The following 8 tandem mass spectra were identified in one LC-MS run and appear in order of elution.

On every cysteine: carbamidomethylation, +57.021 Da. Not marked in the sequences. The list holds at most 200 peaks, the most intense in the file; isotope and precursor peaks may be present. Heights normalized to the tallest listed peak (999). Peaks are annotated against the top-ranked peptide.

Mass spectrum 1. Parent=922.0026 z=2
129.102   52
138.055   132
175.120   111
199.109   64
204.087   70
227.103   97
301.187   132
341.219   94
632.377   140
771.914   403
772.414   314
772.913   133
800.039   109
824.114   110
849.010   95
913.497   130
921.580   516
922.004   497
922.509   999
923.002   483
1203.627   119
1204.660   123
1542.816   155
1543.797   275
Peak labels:
m/z 175.120: y1
m/z 632.377: y6
m/z 1203.627: y11
m/z 1542.816: y14
m/z 771.914: y14^2
m/z 301.187: b3
m/z 913.497: precursor-NH3^2
m/z 922.004: precursor^2
m/z 199.109: int TP
m/z 227.103: int PE
m/z 772.414: y14^2 iso1
m/z 772.913: y14^2 iso2
m/z 922.509: precursor^2 iso1
Possible peptides: {"KATPEIVDNKDGTVTVR": "90%"}
Modifications: none | Cleavages seen: 4 of 16 | Source protein: Filamin-B (Flnb, Q80X90) | Position in protein: 1771-1787 | Taxon: Mus musculus | Neutral mass: 1841.991 Da

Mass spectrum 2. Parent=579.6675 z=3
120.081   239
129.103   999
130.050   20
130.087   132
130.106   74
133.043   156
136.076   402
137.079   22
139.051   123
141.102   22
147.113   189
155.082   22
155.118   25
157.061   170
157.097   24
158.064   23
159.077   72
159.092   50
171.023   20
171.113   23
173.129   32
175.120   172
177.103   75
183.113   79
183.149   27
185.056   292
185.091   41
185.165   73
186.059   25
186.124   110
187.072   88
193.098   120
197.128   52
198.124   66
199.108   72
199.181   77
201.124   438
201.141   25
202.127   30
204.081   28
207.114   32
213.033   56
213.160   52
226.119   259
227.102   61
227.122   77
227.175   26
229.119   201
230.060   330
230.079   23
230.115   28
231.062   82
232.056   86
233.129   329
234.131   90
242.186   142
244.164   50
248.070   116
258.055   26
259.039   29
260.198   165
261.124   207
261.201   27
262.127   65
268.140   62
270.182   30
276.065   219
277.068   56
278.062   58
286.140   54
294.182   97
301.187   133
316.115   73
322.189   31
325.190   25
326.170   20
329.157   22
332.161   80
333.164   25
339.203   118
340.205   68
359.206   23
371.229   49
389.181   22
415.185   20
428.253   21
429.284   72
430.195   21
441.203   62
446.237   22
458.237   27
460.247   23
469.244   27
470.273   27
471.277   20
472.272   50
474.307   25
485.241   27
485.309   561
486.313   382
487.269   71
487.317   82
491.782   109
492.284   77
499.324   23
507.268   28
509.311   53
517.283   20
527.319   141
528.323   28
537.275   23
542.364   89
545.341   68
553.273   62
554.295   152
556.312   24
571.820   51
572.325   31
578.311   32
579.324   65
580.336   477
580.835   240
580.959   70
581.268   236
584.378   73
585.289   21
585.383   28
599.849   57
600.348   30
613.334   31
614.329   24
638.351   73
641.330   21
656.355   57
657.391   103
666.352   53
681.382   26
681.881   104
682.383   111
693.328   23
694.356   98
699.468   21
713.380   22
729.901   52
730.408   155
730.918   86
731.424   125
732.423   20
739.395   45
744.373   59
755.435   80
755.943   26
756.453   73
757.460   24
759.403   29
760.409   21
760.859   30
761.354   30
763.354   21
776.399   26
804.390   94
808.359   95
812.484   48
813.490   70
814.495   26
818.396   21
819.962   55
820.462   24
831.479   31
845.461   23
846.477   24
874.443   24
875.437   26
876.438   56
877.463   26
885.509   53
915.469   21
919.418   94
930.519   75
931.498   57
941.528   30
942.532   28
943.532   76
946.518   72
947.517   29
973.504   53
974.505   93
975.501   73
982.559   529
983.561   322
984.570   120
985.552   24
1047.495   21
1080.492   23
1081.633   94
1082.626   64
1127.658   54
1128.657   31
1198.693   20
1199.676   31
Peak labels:
m/z 147.113: y1
m/z 244.164: y2
m/z 301.187: y3
m/z 429.284: y4
m/z 542.364: y5
m/z 657.391: y6
m/z 756.453: y7
m/z 885.509: y8
m/z 982.559: y9
m/z 491.782: y9^2
m/z 1081.633: y10
m/z 229.119: b2
m/z 286.140: b3
m/z 415.185: b4
m/z 656.355: b6
m/z 755.435: b7
m/z 129.103: y1-H2O
m/z 130.087: y1-NH3
m/z 638.351: b6-H2O
m/z 201.124: a2
m/z 316.115: int EGE
m/z 326.170: int VPE
m/z 371.229: int EIK
m/z 428.253: int GEIK
m/z 682.383: int PEVDIK
m/z 130.106: y1-H2O iso1
m/z 202.127: a2 iso1
m/z 492.284: y9^2 iso1
m/z 757.460: y7 iso1
m/z 983.561: y9 iso1
m/z 984.570: y9 iso2
Possible peptides: {"VEGEIKVPEVDIKGPK": "99%"}
Modifications: none | Cleavages seen: 13 of 15 | Source protein: AHNAK nucleoprotein (Ahnak, E9Q616) | Taxon: Mus musculus | Neutral mass: 1735.981 Da

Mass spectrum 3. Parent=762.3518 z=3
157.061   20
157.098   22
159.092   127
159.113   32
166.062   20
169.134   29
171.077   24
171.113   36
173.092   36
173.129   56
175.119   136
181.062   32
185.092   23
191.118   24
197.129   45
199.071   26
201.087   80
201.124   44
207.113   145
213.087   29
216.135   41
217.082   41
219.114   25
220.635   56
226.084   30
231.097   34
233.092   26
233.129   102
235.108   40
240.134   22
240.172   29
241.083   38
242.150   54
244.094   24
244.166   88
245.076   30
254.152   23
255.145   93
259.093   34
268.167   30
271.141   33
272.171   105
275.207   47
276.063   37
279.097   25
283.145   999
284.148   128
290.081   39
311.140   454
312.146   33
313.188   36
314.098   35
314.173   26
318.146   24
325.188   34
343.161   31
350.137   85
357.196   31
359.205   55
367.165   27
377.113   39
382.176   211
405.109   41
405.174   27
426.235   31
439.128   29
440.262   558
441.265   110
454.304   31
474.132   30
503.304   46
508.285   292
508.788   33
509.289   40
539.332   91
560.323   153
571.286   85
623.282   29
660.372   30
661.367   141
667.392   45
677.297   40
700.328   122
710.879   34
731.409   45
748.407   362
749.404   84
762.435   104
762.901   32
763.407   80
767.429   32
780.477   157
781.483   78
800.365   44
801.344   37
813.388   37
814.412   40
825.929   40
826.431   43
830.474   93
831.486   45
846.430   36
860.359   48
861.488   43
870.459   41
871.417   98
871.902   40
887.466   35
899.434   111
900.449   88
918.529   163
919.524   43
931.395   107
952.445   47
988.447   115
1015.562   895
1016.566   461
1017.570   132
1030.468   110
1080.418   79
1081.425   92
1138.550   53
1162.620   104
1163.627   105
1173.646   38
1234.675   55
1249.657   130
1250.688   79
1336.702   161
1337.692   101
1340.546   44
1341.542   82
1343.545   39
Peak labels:
m/z 275.207: y2
m/z 503.304: y4
m/z 560.323: y5
m/z 661.367: y6
m/z 748.407: y7
m/z 861.488: y8
m/z 1015.562: y10
m/z 508.285: y10^2
m/z 1162.620: y11
m/z 1249.657: y12
m/z 1336.702: y13
m/z 813.388: y15^2
m/z 952.445: y17^2
m/z 311.140: b2
m/z 382.176: b3
m/z 283.145: a2
m/z 171.113: int GI
m/z 173.129: int IS-CO
m/z 191.118: int FA-CO
m/z 199.071: int ES-H2O
m/z 201.124: int IS
m/z 207.113: int AY-CO
m/z 217.082: int ES
m/z 219.114: int FA
m/z 235.108: int AY
m/z 268.167: int PGI
m/z 276.063: int DC
m/z 279.097: int YD
m/z 290.081: int CE
m/z 343.161: int STGP
m/z 350.137: int AYD
m/z 357.196: int PMK
m/z 377.113: int CES
m/z 405.109: int DCE
m/z 439.128: int YDC
m/z 284.148: a2 iso1
m/z 312.146: b2 iso1
m/z 508.788: y10^2 iso1
m/z 509.289: y10^2 iso2
m/z 749.404: y7 iso1
m/z 1016.566: y10 iso1
m/z 1017.570: y10 iso2
m/z 1163.627: y11 iso1
Possible peptides: {"YFAYDCESSFPGISTGPMKK": "99%"}
Modifications: only the fixed ones | Cleavages seen: 13 of 19 | Source protein: Laminin subunit beta-1 (Lamb1, P02469) | Position in protein: 165-184 | Taxon: Mus musculus | Neutral mass: 2284.034 Da

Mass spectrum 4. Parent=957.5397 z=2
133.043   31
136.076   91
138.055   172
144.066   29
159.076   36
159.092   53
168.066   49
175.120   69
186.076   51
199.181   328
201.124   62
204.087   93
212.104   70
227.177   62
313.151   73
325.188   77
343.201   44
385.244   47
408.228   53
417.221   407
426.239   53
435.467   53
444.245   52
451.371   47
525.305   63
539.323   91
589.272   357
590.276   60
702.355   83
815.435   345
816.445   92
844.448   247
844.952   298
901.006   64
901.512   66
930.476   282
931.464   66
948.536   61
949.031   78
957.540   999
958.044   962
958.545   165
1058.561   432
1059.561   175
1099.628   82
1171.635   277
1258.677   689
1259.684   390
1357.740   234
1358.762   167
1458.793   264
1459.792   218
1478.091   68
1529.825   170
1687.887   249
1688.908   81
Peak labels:
m/z 175.120: y1
m/z 417.221: y3
m/z 589.272: y5
m/z 702.355: y6
m/z 815.435: y7
m/z 930.476: y8
m/z 1058.561: y9
m/z 1171.635: y10
m/z 1258.677: y11
m/z 1357.740: y12
m/z 1458.793: y13
m/z 1529.825: y14
m/z 1687.887: y16
m/z 844.448: y16^2
m/z 901.006: y17^2
m/z 227.177: b2
m/z 385.244: b4
m/z 1099.628: b11
m/z 539.323: b6-H2O
m/z 199.181: a2
m/z 948.536: precursor-H2O^2
m/z 949.031: precursor-NH3^2
m/z 957.540: precursor^2
m/z 159.076: int GT
m/z 201.124: int TV
m/z 444.245: int SLKD
m/z 590.276: y5 iso1
m/z 816.445: y7 iso1
m/z 844.952: y16^2 iso1
m/z 901.512: y17^2 iso1
m/z 958.044: precursor^2 iso1
m/z 958.545: precursor^2 iso2
m/z 1059.561: y9 iso1
m/z 1259.684: y11 iso1
m/z 1459.792: y13 iso1
Possible peptides: {"LIGTATVSLKDLIGDQNR": "99%"}
Modifications: none | Cleavages seen: 14 of 17 | Source protein: Myoferlin (Myof, Q69ZN7) | Position in protein: 80-97 | Taxon: Mus musculus | Neutral mass: 1913.065 Da

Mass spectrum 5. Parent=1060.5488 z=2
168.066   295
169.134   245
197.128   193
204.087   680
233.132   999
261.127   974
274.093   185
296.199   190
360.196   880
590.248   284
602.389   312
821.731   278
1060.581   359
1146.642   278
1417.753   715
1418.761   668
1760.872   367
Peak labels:
m/z 602.389: y6
m/z 1146.642: y11
m/z 1417.753: y14
m/z 1760.872: y17
m/z 261.127: b2
m/z 360.196: b3
m/z 590.248: b5
m/z 197.128: b2-CH4SO
m/z 296.199: b3-CH4SO
m/z 233.132: a2
m/z 1418.761: y14 iso1
Possible peptides: {"M[+15.9949]LVDDIGDVTITNDGATILK": "90%"}
Modifications: oxidation on M1 | Cleavages seen: 6 of 19 | Source protein: T-complex protein 1 subunit alpha (Tcp1, P11983) | Position in protein: 44-63 | Taxon: Mus musculus | Neutral mass: 2119.083 Da

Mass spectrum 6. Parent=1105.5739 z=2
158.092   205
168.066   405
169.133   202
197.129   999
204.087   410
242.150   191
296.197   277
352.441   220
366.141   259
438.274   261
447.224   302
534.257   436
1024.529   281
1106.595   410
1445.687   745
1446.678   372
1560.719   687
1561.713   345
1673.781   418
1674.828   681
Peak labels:
m/z 1024.529: y9
m/z 1445.687: y13
m/z 1560.719: y14
m/z 1673.781: y15
m/z 197.129: b2
m/z 296.197: b3
m/z 158.092: y1-NH3
m/z 1674.828: b16-NH3
m/z 169.133: a2
m/z 242.150: int LQ
m/z 438.274: int PVLQ
m/z 1561.713: y14 iso1
Possible peptides: {"VPVLQLDSGNYLFSASAICR": "90%"}
Modifications: only the fixed ones | Cleavages seen: 6 of 19 | Source protein: Methionine--tRNA ligase, cytoplasmic (Mars1, Q68FL6) | Position in protein: 48-67 | Taxon: Mus musculus | Neutral mass: 2209.133 Da

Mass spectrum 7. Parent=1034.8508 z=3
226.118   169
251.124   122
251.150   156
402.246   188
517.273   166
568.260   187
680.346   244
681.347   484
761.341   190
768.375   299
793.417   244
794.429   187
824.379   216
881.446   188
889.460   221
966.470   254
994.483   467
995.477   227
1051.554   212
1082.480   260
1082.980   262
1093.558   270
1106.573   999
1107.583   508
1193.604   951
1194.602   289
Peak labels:
m/z 768.375: y6
m/z 1106.573: y9
m/z 1193.604: y10
m/z 251.150: b2
m/z 824.379: b7
m/z 994.483: b9
m/z 1093.558: b10
m/z 226.118: int PQ
m/z 1107.583: y9 iso1
m/z 1194.602: y10 iso1
Possible peptides: {"LHDCGLQGLVASLSEESISPQLCQGLYK": "90%"}
Modifications: only the fixed ones | Cleavages seen: 7 of 27 | Source protein: Neurobeachin-like protein 2 (Nbeal2, Q6ZQA0) | Position in protein: 1198-1225 | Taxon: Mus musculus | Neutral mass: 3101.531 Da

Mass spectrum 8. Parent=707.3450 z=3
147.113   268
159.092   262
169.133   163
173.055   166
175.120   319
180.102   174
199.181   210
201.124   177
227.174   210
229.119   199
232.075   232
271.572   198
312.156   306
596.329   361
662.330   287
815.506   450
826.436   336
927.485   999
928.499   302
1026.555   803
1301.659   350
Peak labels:
m/z 175.120: y1
m/z 596.329: y5
m/z 826.436: y7
m/z 927.485: y8
m/z 1026.555: y9
m/z 232.075: b2
m/z 199.181: int LL-CO
m/z 201.124: int VT
m/z 227.174: int LL
Possible peptides: {"ACDTLLM[+15.9949]CIVTVMNHGLR": "90%"}
Modifications: oxidation on M7 | Cleavages seen: 6 of 17 | Source protein: Inositol 1,4,5-trisphosphate-gated calcium channel ITPR3 (Itpr3, P70227) | Position in protein: 2453-2470 | Taxon: Mus musculus | Neutral mass: 2119.013 Da

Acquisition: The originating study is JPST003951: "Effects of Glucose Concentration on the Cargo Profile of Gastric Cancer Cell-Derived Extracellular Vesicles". Sample species: Mus musculus. Enzyme used for proteolysis: trypsin. For these measurements the instrument was Q Exactive.